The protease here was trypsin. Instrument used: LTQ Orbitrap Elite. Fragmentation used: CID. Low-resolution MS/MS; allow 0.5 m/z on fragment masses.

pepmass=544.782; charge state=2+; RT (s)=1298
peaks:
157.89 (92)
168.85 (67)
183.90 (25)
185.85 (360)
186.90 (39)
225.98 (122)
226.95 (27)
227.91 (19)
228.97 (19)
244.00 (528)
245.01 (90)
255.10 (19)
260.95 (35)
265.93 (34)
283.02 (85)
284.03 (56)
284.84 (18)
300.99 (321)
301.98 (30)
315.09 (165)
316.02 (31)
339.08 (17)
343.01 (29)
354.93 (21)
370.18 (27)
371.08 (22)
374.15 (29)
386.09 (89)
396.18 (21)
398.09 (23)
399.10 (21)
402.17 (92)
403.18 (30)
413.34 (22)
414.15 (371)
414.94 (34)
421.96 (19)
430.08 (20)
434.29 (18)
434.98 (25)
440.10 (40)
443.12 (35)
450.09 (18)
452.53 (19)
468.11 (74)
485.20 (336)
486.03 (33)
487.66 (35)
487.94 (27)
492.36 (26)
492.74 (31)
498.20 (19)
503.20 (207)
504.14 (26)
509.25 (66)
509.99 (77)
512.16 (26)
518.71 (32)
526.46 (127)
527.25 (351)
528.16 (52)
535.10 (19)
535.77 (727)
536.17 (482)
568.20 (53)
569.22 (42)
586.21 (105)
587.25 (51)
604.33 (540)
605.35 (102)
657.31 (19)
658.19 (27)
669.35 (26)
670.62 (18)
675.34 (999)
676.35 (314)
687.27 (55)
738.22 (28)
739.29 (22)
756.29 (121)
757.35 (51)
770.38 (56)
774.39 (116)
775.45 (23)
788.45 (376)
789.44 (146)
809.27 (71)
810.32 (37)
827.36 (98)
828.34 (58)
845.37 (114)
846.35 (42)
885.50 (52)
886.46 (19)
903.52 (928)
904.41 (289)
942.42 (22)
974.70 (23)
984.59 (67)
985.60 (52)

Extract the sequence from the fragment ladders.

The precursor, m/z 544.782 with charge state 2+, has neutral mass 1087.549 Da.

In the y series, reading runs from the C-terminus and begins at water plus a proton (19.018):
y2 244.00: +224.98 = a gap that may be K/Q + P (this step gives no order)
y3 315.09: +71.09 = A
y4 402.17: +87.08 = S
y5 503.20: +101.03 = T
y6 604.33: +101.13 = T
y7 675.34: +71.01 = A
y8 788.45: +113.11 = L/I
y9 903.52: +115.07 = D
Delta mass, final y ion to intact peptide (MH+): 185.04 = a gap that may be A + N, or G + K/Q (this step gives no order)

The b series is read from the N-terminus and starts from a proton (1.007):
b ion 300.99: +299.98 = a gap that may be H + Y, or N + W (this step gives no order)
b ion 414.15: +113.16 = L/I
b ion 485.20: +71.05 = A
b ion 586.21: +101.01 = T
b ion 687.27: +101.06 = T
b ion 774.39: +87.12 = S
b ion 845.37: +70.98 = A
b ion 942.42: +97.05 = P
Last b ion to whole peptide (MH+, less water): 128.13 = K/Q

Together the steps give {185.04}DLATTSAP(K/Q), with each open stretch written as its mass. I and L are not distinguished.

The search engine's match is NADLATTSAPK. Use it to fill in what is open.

185.04: NA, 185.080 by calculation
Calculated mass 1087.551 Da; observed 1087.549 Da.

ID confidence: 0.99
Fragment annotation:
  675.34 y7
  903.52 y9
  535.77 p-H2O^2+
  604.33 y6
  244.00 y2
  788.45 y8
  414.15 b4
  485.20 b5
  300.99 b3
  676.35 y7 isotope
  904.41 y9 isotope
  503.20 y5
  315.09 y3
  789.44 y8 isotope
  756.29 b8-H2O
  774.39 b8
  845.37 b9
  586.21 b6
  605.35 y6 isotope
  827.36 b9-H2O
  402.17 y4
  386.09 a4
  283.02 b3-H2O
  468.11 b5-NH3
  770.38 y8-H2O
  687.27 b7
  568.20 b6-H2O
  885.50 y9-H2O
  846.35 b9 isotope
  486.03 b5 isotope
  403.18 y4 isotope
  504.14 y5 isotope
  669.35 b7-H2O
  775.45 b8 isotope
  942.42 b10
  396.18 b4-H2O
  657.31 y7-H2O